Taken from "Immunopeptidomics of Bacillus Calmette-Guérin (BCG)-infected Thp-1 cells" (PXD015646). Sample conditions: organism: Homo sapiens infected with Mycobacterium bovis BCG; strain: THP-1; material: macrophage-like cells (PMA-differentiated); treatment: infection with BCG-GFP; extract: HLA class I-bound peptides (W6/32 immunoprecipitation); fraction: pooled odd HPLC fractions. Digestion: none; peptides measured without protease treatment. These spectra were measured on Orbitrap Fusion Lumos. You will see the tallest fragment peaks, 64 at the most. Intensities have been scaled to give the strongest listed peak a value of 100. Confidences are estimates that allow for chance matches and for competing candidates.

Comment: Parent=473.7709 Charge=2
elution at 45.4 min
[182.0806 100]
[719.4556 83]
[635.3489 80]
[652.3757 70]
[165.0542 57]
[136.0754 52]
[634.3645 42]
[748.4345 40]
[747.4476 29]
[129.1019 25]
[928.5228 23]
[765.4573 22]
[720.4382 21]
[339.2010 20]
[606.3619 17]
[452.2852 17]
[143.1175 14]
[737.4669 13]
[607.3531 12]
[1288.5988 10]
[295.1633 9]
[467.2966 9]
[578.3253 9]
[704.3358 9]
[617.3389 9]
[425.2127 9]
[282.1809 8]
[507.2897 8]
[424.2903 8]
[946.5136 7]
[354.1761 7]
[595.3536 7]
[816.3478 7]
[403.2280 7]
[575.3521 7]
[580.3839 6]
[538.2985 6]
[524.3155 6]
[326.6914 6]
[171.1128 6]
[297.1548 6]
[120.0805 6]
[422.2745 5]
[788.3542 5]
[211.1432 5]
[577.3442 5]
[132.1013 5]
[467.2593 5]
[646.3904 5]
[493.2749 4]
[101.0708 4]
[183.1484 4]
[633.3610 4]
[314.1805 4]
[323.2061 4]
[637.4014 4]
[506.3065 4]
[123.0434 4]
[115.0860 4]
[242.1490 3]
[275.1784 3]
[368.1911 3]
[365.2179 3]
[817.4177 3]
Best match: QGKPLAGIY
Match confidence: very strong
Calculated mass: 945.5284 Da; Precursor mass error: -1.2 ppm; Explained intensity: 60%; Backbone bonds with an ion: 5 of 8; Protein match: N-lysine methyltransferase KMT5A (KMT5A, Q9NQR1); Residues: 125-133; Precursor neutral mass: 945.527 Da
Peak annotations:
182.0806 → y1
295.1633 → y2
633.3610 → y6
314.1805 → b3
524.3155 → b5
595.3536 → b6
652.3757 → b7
326.6914 → b7++
765.4573 → b8
297.1548 → b3-NH3
506.3065 → b5-H2O
507.2897 → b5-NH3
577.3442 → b6-H2O
578.3253 → b6-NH3
634.3645 → b7-H2O
635.3489 → b7-NH3
747.4476 → b8-H2O
748.4345 → b8-NH3
101.0708 → a1
737.4669 → a8
143.1175 → internal-GI-CO
171.1128 → internal-GI
183.1484 → internal-PL-CO
211.1432 → internal-PL
242.1490 → internal-LAG
282.1809 → internal-PLA
339.2010 → internal-PLAG
452.2852 → internal-PLAGI
136.0754 → imm. Y